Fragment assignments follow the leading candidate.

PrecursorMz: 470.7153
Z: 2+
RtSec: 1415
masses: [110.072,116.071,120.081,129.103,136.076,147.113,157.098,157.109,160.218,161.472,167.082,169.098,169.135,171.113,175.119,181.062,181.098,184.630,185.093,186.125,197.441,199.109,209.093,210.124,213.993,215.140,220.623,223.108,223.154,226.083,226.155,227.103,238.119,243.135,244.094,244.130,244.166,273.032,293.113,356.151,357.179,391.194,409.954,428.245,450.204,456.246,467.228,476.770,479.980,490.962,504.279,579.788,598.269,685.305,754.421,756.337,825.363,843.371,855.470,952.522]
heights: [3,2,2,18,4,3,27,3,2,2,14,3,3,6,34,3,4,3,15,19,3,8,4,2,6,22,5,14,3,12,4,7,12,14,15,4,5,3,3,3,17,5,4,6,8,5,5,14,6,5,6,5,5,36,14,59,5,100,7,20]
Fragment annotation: 175.119 (y1+); 467.228 (y3+); 598.269 (y4+); 685.305 (y5+); 756.337 (y6+); 843.371 (y7+); 185.093 (b2+); 157.109 (y1-H2O+); 450.204 (y3-NH3+); 825.363 (y7-H2O+); 167.082 (b2-H2O+); 238.119 (b3-H2O+); 157.098 (a2+); 293.113 (internal YE); 136.076 (imm Y)
Likeliest peptide: PSASMYER (very strong)
Modifications: none; Error: +4.3 ppm; Intensity explained: 51%; Bond coverage: 6 of 7; Precursor neutral mass: 939.416 Da

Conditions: Sample species: Homo sapiens. Tandem mass spectra were obtained by HCD.